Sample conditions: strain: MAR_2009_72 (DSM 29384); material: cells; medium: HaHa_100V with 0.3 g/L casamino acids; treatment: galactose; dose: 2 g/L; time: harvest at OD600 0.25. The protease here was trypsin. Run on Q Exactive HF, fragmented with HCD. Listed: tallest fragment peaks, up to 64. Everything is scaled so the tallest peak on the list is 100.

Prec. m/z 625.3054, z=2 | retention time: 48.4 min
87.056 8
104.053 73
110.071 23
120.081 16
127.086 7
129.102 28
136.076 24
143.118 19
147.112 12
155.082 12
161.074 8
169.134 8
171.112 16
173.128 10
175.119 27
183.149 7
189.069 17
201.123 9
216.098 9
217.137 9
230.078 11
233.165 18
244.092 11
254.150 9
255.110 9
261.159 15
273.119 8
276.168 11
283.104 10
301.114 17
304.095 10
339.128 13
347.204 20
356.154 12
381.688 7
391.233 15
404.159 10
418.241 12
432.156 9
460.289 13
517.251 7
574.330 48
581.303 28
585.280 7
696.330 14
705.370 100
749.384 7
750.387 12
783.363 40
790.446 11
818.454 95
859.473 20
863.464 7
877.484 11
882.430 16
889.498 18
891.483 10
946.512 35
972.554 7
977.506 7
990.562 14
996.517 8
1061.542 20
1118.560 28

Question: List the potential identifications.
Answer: MGDGALMNIATR (prob. 0.99)

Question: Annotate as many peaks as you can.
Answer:
Imm-N: 87.056
Imm-M: 104.053
a2: 161.074
y1: 175.119
b2: 189.069
int(GDG): 230.078
int(DGA): 244.092
y2: 276.168
int(GDGA): 301.114
b3: 304.095
y3: 347.204
a5: 404.159
b5: 432.156
y4: 460.289
y5: 574.330
y6: 705.370
y7: 818.454
y8: 889.498
y9: 946.512
y10: 1061.542
y11: 1118.560

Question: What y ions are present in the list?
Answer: y1, y2, y3, y4, y5, y6, y7, y8, y9, y10 and y11.

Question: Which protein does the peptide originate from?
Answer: Calcineurin-like phosphoesterase (SAMN05192545_3833, A0ABY0UZZ6, Maribacter dokdonensis), residues 648 to 659 (shared; other genes: 1).